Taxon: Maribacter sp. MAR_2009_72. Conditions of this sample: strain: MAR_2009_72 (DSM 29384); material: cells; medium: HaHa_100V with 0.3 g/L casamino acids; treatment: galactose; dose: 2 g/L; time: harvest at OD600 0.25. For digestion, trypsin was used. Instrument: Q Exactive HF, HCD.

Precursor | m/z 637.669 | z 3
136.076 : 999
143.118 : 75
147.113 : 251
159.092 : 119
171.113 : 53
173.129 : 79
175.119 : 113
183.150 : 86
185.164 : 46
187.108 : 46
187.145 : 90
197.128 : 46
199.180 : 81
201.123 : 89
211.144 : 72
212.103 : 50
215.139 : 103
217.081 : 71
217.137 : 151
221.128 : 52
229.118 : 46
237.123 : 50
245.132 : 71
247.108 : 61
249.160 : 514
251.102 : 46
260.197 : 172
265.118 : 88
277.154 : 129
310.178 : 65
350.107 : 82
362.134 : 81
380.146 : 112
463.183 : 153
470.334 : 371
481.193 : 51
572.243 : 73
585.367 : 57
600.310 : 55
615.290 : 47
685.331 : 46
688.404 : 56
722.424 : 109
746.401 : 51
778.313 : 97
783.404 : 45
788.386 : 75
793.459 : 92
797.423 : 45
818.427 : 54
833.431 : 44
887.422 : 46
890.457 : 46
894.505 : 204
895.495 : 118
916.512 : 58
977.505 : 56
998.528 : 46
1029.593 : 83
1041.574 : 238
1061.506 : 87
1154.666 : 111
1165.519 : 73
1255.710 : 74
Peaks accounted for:
* 147.11 = y(1) +K
* 260.20 = y(2) +L
* 187.15 = y(3)++ +I
* 470.33 = y(4) +P
* 585.37 = y(5) +D
* 722.42 = y(6) +H
* 793.46 = y(7) +A
* 894.51 = y(8) +T
* 1041.57 = y(9) +F
* 1154.67 = y(10) +L
* 1255.71 = y(11) +T
* 277.15 = b(2) +IY
* 890.46 = y(15)-H2O++
* 249.16 = a(2)
* 183.15 = internal PI-CO
* 197.13 = internal TL-H2O
* 211.14 = internal PI
* 215.14 = internal TL
* 217.08 = internal TD
* 237.12 = internal YT-CO
* 247.11 = internal YT-H2O
* 265.12 = internal YT
* 362.13 = internal YTD-H2O
* 380.15 = internal YTD
* 481.19 = internal TDYT
* 136.08 = Y immonium
Leading candidate: IYTDYTLFTAHDPILK (99%)
Chemical formula: C91H135N19O26 | Calculated monoisotopic mass: 1909.9826 Da | Share of listed intensity explained: 62% | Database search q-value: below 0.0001